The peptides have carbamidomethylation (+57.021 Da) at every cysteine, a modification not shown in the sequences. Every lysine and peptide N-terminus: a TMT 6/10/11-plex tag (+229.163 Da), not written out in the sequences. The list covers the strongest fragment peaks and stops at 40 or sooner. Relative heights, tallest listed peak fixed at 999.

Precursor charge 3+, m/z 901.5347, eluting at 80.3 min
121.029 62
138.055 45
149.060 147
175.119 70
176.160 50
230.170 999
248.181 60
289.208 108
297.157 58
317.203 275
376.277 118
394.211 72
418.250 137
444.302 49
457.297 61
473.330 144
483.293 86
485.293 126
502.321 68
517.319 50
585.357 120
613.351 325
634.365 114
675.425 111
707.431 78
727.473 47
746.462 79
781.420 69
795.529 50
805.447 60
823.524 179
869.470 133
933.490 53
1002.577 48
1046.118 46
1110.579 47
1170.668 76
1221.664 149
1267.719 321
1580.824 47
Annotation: 376.277 y1 | 675.425 y4 | 746.462 y5 | 1002.577 y7 | 1170.668 y9 | 1267.719 y10 | 634.365 y10^2 | 317.203 b1 | 485.293 b3 | 613.351 b4 | 289.208 a1 | 457.297 a3 | 585.357 a4 | 297.157 int. PAQ | 394.211 int. PAQP | 823.524 int. PPVTAK | 230.170 cleaved tag
Peptide matches:
1. SPAQPPVTAKPPAQQAGLEK, probability 0.90
Chemical formula: C113[13C]12H207N28[15N]3O34
Precursor error: +3.2 ppm
Intensity explained: 65%
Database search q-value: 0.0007
Organism: Mus musculus
Observed mass: 2701.582 Da
Order taken from the database: P2-A3, P5-K10, P12-A13, G17-E19

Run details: Material from Mus musculus was analysed. Sample details: material: spinal cord, Triton X-100 insoluble fraction; extract: 0.5% Triton X-100 insoluble fraction. For digestion, trypsin was used. Measurements were performed with Orbitrap Fusion Lumos as the instrument.